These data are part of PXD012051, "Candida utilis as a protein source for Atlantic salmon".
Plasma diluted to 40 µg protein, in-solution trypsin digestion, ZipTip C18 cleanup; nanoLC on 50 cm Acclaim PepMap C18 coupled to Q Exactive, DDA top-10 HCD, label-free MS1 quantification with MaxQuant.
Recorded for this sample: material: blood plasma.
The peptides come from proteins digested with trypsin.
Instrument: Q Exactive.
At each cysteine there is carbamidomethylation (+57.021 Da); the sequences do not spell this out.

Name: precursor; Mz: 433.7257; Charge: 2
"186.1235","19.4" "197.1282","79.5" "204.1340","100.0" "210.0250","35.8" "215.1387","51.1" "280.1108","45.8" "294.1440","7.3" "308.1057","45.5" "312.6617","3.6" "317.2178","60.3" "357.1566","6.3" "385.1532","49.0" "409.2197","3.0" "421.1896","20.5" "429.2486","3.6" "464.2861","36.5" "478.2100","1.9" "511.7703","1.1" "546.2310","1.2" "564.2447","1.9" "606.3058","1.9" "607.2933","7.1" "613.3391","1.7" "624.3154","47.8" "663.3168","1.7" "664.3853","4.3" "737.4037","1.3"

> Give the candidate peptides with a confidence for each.
1) EICFLGK, probability 99%

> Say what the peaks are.
y2 (204.1340); y3 (317.2178); a2 (215.1387); b3-H2O (385.1532); y5 (624.3154); int. CF-CO (280.1108); int. CF (308.1057); y4 (464.2861); int. ICF (421.1896); y2-H2O (186.1235); y5-NH3 (607.2933); y5 2+ (312.6617); int. CFLG (478.2100); b5 (663.3168); y6 (737.4037)

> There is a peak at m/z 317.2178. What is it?
m/z 317.2178 is identified as y3, representing the last 3 residues (LGK), charge 1+.

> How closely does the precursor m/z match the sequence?
Error in ppm: +0.1 (calculated m/z 433.7257).

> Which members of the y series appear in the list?
y2, y3, y4, y5 and y6.